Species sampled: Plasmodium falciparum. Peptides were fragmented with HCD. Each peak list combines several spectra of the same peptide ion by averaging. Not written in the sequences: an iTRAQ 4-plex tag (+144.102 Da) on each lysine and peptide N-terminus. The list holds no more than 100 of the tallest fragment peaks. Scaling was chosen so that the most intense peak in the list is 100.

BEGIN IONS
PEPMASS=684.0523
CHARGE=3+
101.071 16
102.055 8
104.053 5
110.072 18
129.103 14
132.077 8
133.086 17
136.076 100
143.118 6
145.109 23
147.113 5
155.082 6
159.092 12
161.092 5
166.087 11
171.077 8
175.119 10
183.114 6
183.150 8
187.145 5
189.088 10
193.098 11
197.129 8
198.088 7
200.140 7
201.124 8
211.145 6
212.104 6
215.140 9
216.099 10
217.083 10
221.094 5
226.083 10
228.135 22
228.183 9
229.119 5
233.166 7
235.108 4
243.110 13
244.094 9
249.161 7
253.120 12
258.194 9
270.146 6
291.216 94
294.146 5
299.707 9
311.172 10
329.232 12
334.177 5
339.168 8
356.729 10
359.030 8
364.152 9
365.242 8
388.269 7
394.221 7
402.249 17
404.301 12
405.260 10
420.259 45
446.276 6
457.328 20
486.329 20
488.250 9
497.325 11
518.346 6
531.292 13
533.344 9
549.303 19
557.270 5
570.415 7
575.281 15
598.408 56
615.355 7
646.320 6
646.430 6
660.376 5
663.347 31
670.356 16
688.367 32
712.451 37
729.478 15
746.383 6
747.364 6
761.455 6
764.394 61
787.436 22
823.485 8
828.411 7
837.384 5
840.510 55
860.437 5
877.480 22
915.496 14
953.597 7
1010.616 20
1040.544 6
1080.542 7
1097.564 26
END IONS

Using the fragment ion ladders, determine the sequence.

Since the precursor at m/z 684.0523 has charge 3+, its neutral mass is 2049.135 Da.

y ladder as read from the C-terminus, with water plus a proton (19.018) as the base:
y1 291.216: +272.198 = K(+144.10)
y2 420.259: +129.043 = E
y3 549.303: +129.044 = E
y4 663.347: +114.044 = N
y5 764.394: +101.047 = T
y6 877.480: +113.086 = L/I
y7 1040.544: +163.064 = Y
y8 1097.564: +57.020 = G
Beyond the last y ion, up to the whole peptide (MH+): 952.58 = residues not identified by this step

In the b series, reading runs from the N-terminus and begins at a proton (1.007):
b1 258.194: +257.187 = L/I with the terminal +144.10
b? 598.408: +340.214 = residues not identified by this step
b? 712.451: +114.043 = N
b? 840.510: +128.059 = Q
b? 953.597: +113.087 = L/I
b? 1010.616: +57.019 = G

Putting the steps together: L(340.214 Da)NQLGYLTNEEK. This is not a full sequence. Leu and Ile weigh the same, so both are written L.

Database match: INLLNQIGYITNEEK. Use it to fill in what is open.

The gap of 340.214 is NLL, calculated 340.211.
Its calculated mass is 2049.135 Da, and the precursor gives 2049.135.

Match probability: 0.99
Peak assignments: y1 +K at 291.216, y2 +E at 420.259, y3 +E at 549.303, y4 +N at 663.347, y5 +T at 764.394, y6 +I at 877.480, y7 +Y at 1040.544, y8 +G at 1097.564, b1 +I at 258.194, b4 +NLL at 598.408, b5 +N at 712.451, b6 +Q at 840.510, b7 +I at 953.597, b8 +G at 1010.616, y2-H2O at 402.249, y3-H2O at 531.292, y4-NH3 at 646.320, y5-H2O at 746.383, y5-NH3 at 747.364, y8-NH3 at 1080.542, b6-NH3 at 823.485, a3 at 457.328, a4 at 570.415, internal IT-CO at 187.145, internal GY-CO at 193.098, internal IT-H2O at 197.129, internal TN-H2O at 198.088, internal NL-CO at 200.140, internal IT at 215.140, internal TN at 216.099, internal GY at 221.094, internal NE-H2O at 226.083, internal NL at 228.135, internal NQ at 243.110, internal NE at 244.094, internal IGY at 334.177, imm Q at 101.071, imm E at 102.055, imm Y at 136.076, intact tag at 145.109